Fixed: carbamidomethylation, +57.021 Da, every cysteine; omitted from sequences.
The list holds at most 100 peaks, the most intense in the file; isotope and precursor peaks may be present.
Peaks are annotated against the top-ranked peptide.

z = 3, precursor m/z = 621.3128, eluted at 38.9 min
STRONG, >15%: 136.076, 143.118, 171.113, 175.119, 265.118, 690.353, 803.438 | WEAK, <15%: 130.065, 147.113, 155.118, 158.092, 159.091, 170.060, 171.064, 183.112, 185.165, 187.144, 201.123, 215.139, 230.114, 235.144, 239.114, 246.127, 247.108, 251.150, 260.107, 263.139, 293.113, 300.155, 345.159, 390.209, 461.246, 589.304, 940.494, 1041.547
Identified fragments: 175.119 is y1 | 390.209 is y4 | 461.246 is y5 | 589.304 is y6 | 690.353 is y7 | 803.438 is y8 | 940.494 is y9 | 1041.547 is y10 | 171.113 is b2 | 300.155 is b3 | 158.092 is y1-NH3 | 143.118 is a2 | 187.144 is internal-LT-CO | 215.139 is internal-LT | 230.114 is internal-QT | 235.144 is internal-YV-CO | 239.114 is internal-TH | 251.150 is internal-HL | 260.107 is internal-MQ | 263.139 is internal-YV | 265.118 is internal-EY-CO | 293.113 is internal-EY | 136.076 is Y immonium
Match: GLEYVMQTHLTQAAGSR
Match confidence: 99%
Modifications: none | Elemental formula: C79H128N24O26S | Calculated mass: 1860.9152 Da | Precursor error: +0.7 ppm | Bond coverage: 10 of 16 | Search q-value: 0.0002 | Measured neutral mass: 1860.917 Da | Order not shown by the fragments: G1-L2, Y4-Q7, A14-S16

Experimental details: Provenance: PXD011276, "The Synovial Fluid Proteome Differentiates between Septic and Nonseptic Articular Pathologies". Organism(s): Equus caballus. Sample conditions: material: synovial fluid; health: healthy; collection: post mortem, abattoir; extract: ProteoMiner low-abundance protein enrichment, on-bead tryptic digest. For digestion, trypsin was used. These spectra were measured on Q Exactive.